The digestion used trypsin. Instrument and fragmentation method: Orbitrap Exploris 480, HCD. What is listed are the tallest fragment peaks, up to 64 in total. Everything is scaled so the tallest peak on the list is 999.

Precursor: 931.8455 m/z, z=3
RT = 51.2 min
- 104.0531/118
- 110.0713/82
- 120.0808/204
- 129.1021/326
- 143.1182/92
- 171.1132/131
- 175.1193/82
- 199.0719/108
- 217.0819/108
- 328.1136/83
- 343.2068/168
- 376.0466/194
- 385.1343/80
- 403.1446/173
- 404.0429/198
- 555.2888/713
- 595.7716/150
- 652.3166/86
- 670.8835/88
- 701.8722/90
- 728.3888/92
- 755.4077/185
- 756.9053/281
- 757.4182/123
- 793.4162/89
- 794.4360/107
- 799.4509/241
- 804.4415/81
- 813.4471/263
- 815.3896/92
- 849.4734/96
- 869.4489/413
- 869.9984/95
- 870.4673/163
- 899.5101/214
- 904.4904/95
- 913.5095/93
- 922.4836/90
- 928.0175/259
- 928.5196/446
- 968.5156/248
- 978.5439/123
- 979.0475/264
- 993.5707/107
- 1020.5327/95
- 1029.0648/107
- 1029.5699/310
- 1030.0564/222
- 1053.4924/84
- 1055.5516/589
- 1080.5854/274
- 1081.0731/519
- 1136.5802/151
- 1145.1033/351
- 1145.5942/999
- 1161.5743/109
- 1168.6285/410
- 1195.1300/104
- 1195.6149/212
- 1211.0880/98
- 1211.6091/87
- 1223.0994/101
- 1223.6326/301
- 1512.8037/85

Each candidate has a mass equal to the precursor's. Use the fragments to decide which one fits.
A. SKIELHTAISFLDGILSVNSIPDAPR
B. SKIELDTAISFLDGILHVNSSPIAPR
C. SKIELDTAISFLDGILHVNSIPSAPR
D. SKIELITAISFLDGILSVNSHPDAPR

Answer: A
The number of matched b and y ions is 16 for A, 3 for B, 3 for C and 6 for D.

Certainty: confident, 98%
What each peak is:
mz,ion
555.2888,y5
1055.5516,y10
869.4489,y8
1168.6285,y11
756.9053,b14²⁺
813.4471,b15²⁺
968.5156,y9
120.0808,immonium F
755.4077,y7
343.2068,y3
993.5707,b9
869.9984,b16²⁺
904.4904,b17-H2O²⁺
913.5095,b17²⁺
728.3888,b13²⁺
670.8835,b12²⁺
1512.8037,b14
110.0713,immonium H
175.1193,y1
804.4415,b15-H2O²⁺